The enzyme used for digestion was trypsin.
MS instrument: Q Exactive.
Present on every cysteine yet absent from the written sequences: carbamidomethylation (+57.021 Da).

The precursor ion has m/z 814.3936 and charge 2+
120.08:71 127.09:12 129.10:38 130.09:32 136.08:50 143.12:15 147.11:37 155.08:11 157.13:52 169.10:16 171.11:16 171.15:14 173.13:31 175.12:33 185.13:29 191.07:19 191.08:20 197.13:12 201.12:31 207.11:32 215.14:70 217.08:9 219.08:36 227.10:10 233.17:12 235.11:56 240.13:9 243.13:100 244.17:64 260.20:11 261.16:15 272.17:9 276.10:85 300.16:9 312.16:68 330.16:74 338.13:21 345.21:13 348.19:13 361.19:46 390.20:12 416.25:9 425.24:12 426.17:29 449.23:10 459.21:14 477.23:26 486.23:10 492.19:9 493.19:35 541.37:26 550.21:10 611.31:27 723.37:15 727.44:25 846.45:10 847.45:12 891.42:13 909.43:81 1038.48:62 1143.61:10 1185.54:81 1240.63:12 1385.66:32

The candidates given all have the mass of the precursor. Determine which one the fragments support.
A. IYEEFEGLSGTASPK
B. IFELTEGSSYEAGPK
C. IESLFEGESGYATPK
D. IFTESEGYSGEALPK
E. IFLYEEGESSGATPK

IESLFEGESGYATPK, option C.

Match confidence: 0.99
Peak assignments: 147.11 y1 +K | 244.17 y2 +P | 345.21 y3 +T | 416.25 y4 +A | 723.37 y7 +SGY | 909.43 y9 +GE | 1038.48 y10 +E | 1185.54 y11 +F | 1385.66 y13 +SL | 243.13 b2 +IE | 330.16 b3 +S | 129.10 y1-H2O | 130.09 y1-NH3 | 891.42 y9-H2O | 312.16 b3-H2O | 425.24 b4-H2O | 215.14 a2 | 173.13 int. SL-CO | 201.12 int. SL | 207.11 int. YA-CO | 217.08 int. ES | 233.17 int. LF-CO | 235.11 int. YA | 261.16 int. LF | 348.19 int. SLF | 120.08 immonium F | 136.08 immonium Y